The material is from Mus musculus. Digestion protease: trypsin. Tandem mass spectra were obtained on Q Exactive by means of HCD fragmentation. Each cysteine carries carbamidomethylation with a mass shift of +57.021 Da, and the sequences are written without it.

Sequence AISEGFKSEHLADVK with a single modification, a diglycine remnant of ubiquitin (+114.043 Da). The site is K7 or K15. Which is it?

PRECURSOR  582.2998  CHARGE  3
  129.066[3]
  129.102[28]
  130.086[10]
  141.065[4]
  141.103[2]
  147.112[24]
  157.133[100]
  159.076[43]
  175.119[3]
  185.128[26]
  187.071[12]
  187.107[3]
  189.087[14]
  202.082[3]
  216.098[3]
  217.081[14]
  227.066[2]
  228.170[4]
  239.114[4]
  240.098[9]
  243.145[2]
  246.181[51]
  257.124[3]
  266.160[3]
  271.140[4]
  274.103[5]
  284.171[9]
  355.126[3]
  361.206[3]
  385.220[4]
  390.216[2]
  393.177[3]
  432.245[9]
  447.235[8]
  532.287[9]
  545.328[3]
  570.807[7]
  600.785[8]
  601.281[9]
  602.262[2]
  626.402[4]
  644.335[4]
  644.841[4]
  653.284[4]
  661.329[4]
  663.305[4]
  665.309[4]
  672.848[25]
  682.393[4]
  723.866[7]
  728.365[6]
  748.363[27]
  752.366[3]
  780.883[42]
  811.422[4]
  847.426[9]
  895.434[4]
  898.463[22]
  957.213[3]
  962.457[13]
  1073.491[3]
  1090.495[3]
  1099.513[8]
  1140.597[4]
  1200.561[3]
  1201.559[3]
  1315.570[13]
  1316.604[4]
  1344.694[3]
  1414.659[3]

y1 at 147.112, y2 at 246.181 and y8 at 898.463: consistent with K7, not with K15. It sits on K7: AISEGFK(gg)SEHLADVK.

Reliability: 0.99
Fragment ions:
* 129.102 = y1-H2O
* 130.086 = y1-NH3
* 147.112 = y1
* 157.133 = a2
* 159.076 = internal EG-CO
* 185.128 = b2
* 187.071 = internal EG
* 189.087 = internal SE-CO
* 217.081 = internal SE
* 228.170 = y2-H2O
* 246.181 = y2
* 274.103 = internal SEG
* 361.206 = y3
* 390.216 = internal FK(gg)
* 432.245 = y4
* 447.235 = internal GFK(gg)
* 545.328 = y5
* 570.807 = y9^2+
* 600.785 = b10^2+
* 644.335 = y10^2+
* 644.841 = y10^2+ isotope
* 672.848 = y11^2+
* 682.393 = y6
* 728.365 = y12-H2O^2+
* 780.883 = y13^2+
* 811.422 = y7
* 847.426 = b7
* 898.463 = y8
* 1140.597 = y9
* 1200.561 = b10
* 1201.559 = b10 isotope
* 1344.694 = y11